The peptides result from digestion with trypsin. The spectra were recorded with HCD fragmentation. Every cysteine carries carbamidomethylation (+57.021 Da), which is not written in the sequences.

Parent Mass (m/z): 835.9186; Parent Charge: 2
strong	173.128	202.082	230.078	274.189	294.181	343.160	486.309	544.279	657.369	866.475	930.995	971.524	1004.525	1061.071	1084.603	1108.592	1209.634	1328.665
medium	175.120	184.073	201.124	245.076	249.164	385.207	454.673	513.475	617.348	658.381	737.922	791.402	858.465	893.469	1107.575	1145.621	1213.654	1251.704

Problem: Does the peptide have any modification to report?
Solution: No, none.

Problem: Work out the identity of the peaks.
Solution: {"230.078": "b2", "1328.665": "y11", "544.279": "y4", "971.524": "y8", "343.160": "b3", "202.082": "a2", "657.369": "y5", "1084.603": "y9", "173.128": "internal SL-CO", "294.181": "y2", "201.124": "internal SL", "245.076": "internal DE", "1213.654": "y10"}

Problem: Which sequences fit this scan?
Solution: NDIDELNSLISYFK (99%)

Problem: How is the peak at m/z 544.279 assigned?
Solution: Ion: y4. m/z: 544.279. Corresponds to the last 4 residues (SYFK), charge 1+.

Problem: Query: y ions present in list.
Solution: y2, y4, y5, y8, y9, y10 and y11.

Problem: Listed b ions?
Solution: b2 and b3.

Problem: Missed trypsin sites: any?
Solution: There are none.